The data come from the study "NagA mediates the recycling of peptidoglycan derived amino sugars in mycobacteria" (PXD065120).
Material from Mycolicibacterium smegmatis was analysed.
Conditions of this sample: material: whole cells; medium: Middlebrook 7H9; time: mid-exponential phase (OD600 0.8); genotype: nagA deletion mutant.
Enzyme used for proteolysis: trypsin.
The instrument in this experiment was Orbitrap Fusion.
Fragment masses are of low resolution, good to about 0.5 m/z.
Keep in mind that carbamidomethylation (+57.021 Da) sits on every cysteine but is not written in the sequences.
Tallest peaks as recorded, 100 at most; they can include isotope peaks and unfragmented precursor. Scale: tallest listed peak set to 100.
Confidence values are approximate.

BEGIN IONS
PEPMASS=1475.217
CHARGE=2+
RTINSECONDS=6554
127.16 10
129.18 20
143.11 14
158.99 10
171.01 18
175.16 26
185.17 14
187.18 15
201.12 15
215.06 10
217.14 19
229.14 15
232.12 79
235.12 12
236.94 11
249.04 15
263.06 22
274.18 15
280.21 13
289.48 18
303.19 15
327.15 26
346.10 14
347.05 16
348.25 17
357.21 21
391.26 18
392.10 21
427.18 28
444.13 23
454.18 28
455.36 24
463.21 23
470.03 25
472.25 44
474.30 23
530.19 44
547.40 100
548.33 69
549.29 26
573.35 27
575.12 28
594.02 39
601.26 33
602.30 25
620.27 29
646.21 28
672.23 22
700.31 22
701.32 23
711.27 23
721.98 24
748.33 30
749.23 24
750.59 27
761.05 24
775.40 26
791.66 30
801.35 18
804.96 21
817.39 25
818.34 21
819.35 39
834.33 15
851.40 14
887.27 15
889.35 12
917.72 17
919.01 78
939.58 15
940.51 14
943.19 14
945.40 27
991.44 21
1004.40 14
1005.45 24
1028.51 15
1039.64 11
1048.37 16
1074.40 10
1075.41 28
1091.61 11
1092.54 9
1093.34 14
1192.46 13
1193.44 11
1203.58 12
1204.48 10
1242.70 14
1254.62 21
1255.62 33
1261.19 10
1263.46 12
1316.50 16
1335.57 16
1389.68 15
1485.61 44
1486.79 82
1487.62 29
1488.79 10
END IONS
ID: AGLDDFEAGNTFLLPPTWTQLDSLDGR
Reliability: 0.99
Molecular formula: C132H197N33O44
Share of listed intensity explained: 26%
Backbone bonds with an ion: 13 of 26
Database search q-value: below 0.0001
Protein: NUDIX hydrolase (MSMEI_1017, I7FIX8)
Residues: 200-226
Measured neutral mass: 2948.419 Da
Residues whose order the peaks leave open: A1-G2, L3-D4, F6-E7, G9-T11, F12-L14, P15-W18, T19-Q20, L21-D22, S23-L24
Annotated peaks:
175.16: y(1)
232.12: y(2)
347.05: y(3)
547.40: y(5)
775.40: y(7)
1004.40: y(9)
1485.61: y(13)
129.18: b(2)
357.21: b(4)
472.25: b(5)
748.33: b(7)
819.35: b(8)
1091.61: b(11)
454.18: b(5)-18
601.26: b(6)-18
801.35: b(8)-18
1074.40: b(11)-17
444.13: a(5)
158.99: imm W
1092.54: b(11) M+1